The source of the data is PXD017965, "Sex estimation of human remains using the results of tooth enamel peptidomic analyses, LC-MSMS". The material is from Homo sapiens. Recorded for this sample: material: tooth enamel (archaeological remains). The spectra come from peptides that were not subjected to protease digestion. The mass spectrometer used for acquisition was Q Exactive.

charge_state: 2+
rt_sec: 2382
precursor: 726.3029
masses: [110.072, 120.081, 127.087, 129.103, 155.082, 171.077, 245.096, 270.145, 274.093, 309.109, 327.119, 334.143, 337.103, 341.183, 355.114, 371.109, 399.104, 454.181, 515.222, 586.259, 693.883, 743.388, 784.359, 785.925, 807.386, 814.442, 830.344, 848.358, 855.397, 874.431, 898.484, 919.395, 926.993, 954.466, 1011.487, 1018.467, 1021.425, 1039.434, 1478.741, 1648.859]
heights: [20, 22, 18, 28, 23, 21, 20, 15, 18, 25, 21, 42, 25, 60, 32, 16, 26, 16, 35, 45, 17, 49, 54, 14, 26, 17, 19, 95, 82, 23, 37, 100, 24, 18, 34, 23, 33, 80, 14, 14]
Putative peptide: no reliable match